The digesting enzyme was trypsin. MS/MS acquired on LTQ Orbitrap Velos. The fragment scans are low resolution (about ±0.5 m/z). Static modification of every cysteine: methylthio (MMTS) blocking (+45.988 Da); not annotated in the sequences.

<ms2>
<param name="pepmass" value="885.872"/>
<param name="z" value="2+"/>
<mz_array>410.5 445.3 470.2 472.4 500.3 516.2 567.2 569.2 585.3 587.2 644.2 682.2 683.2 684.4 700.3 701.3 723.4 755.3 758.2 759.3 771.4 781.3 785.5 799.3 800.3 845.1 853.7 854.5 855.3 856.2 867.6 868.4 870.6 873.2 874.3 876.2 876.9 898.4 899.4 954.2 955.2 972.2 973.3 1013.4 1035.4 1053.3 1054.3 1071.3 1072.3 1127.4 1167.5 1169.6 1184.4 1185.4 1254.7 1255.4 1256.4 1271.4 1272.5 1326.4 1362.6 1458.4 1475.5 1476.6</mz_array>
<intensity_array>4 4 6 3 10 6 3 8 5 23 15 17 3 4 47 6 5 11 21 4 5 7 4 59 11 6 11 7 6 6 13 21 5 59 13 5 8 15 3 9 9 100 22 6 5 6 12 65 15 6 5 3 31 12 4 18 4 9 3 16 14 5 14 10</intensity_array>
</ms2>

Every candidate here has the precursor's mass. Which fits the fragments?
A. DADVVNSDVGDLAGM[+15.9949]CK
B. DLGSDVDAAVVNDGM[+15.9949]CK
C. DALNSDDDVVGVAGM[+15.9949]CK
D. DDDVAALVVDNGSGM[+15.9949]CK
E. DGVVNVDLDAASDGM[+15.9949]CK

Best fit: D
The b and y ion matches total 9 for A, 6 for B, 3 for C, 19 for D and 7 for E.

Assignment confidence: 0.99
Explained peaks: 500.3 (y4); 644.2 (y6); 758.2 (y7); 873.2 (y8); 972.2 (y9); 1071.3 (y10); 1184.4 (y11); 1255.4 (y12); 1326.4 (y13); 445.3 (b4); 516.2 (b5); 700.3 (b7); 799.3 (b8); 898.4 (b9); 1013.4 (b10); 1127.4 (b11); 1271.4 (b13); 1475.5 (b15); 856.2 (y8-NH3); 954.2 (y9-H2O); 955.2 (y9-NH3); 1053.3 (y10-H2O); 1054.3 (y10-NH3); 682.2 (b7-H2O); 781.3 (b8-H2O); 1458.4 (b15-NH3); 587.2 (b6 or y5); 876.9 (parent-H2O(2+)); 683.2 (b7-H2O 13C); 701.3 (b7 13C); 759.3 (y7 13C); 800.3 (b8 13C); 874.3 (y8 13C); 899.4 (b9 13C); 973.3 (y9 13C); 1072.3 (y10 13C); 1185.4 (y11 13C); 1256.4 (y12 13C); 1272.5 (b13 13C); 1476.6 (b15 13C)